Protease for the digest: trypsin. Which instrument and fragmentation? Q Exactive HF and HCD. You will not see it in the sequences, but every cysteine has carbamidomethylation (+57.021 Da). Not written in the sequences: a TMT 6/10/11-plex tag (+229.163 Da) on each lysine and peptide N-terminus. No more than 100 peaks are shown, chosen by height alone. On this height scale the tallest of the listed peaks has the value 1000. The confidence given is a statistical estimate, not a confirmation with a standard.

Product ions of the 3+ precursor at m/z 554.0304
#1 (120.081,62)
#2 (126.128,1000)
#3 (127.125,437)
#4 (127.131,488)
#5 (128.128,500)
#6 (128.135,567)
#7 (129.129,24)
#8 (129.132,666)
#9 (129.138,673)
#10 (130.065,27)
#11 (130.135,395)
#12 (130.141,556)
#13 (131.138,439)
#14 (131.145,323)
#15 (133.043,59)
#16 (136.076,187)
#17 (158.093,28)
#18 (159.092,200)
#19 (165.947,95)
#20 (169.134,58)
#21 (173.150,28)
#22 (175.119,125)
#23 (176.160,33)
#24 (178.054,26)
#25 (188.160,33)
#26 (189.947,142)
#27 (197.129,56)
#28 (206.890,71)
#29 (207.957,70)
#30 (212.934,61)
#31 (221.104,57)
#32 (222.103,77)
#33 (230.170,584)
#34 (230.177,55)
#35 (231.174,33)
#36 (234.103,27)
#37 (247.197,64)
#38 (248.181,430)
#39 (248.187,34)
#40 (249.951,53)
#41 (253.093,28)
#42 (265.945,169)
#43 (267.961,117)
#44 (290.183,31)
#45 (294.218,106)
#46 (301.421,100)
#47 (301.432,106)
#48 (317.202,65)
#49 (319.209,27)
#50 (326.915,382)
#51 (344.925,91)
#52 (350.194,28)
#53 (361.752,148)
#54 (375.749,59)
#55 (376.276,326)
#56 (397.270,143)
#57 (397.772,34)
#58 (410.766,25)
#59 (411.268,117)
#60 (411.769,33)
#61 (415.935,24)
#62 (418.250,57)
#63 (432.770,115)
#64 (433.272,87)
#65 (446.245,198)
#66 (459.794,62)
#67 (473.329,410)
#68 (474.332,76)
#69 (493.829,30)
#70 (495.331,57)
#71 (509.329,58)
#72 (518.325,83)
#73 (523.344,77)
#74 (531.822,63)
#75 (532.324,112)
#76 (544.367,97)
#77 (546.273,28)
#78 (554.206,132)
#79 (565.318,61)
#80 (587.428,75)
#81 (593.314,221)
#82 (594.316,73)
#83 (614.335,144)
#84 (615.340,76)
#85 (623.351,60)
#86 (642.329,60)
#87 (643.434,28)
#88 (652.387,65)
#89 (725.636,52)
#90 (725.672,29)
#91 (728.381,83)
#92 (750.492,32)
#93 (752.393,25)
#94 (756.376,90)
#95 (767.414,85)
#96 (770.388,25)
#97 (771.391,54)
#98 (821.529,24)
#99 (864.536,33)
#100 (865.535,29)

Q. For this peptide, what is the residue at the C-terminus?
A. K (lysine).

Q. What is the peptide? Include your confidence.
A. KYAPVVAPK [99%]

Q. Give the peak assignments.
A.
tag reporter	126.128
tag reporter	129.138
tag reporter	129.132
whole tag	230.170
tag reporter	128.135
tag reporter	130.141
tag reporter	128.128
tag reporter	127.131
tag reporter	131.138
tag reporter	127.125
y2	473.329
tag reporter	130.135
y1	376.276
tag reporter	131.145
imm Y	136.076
b3^2	411.268
b1^2	294.218
y3	544.367
y2 iso1	474.332
b1	587.428
b4^2	459.794
b2^2	375.749
b5^2	509.329
whole tag iso1	231.174
b3^2 iso1	411.769
b2	750.492
y4	643.434
tag reporter	129.129
b3	821.529

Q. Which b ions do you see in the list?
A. b1, b2, b3, b4 and b5.

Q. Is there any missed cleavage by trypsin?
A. The count is 1, after K1.

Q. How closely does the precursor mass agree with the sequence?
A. That is an error of +0.1 ppm, since the calculated m/z is 554.0303.

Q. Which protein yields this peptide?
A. Lipoma-preferred partner homolog (Lpp, Q8BFW7), residues 44 to 52.